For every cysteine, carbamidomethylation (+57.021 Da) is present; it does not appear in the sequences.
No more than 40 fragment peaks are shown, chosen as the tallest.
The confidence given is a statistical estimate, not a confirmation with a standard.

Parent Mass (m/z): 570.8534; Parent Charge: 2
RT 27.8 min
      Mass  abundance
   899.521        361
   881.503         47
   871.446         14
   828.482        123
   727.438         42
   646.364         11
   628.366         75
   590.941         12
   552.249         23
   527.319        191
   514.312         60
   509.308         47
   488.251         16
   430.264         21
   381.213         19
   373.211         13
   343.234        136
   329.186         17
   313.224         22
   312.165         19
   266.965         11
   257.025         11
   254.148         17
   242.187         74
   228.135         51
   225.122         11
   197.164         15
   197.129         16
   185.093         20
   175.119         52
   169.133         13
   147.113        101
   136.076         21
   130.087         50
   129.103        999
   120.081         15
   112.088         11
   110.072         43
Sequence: LKATVTPSPVK
Assignment confidence: high, 99%
Other candidates: none close
Chemical formula: C52H93N13O15; Calculated monoisotopic mass: 1139.6914 Da; Mass error: +0.7 ppm; Bond coverage: 9 of 10; Protein match: Nuclear ubiquitous casein and cyclin-dependent kinase substrate 1 (NUCKS1, Q9H1E3); Residues: 174-184; Protein's organism: Homo sapiens; Measured neutral mass: 1139.692 Da; Residues whose order the peaks leave open: P9-V10
Interpreted peaks: 147.113 is y1; 343.234 is y3; 430.264 is y4; 527.319 is y5; 628.366 is y6; 727.438 is y7; 828.482 is y8; 899.521 is y9; 514.312 is y10²⁺; 242.187 is b2; 313.224 is b3; 129.103 is y1-H2O; 130.087 is y1-NH3; 509.308 is y5-H2O; 881.503 is y9-H2O; 169.133 is PV-CO internal; 185.093 is PS internal; 197.129 is PV internal; 373.211 is ATVT internal; 381.213 is PSPV internal

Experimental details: Source species: Homo sapiens. The sample: run type: fraction series; material: kidney cortex biopsy, pooled; fraction: gel slice 16. Proteins were cut into peptides with trypsin. The mass spectrometer used for acquisition was Q Exactive HF.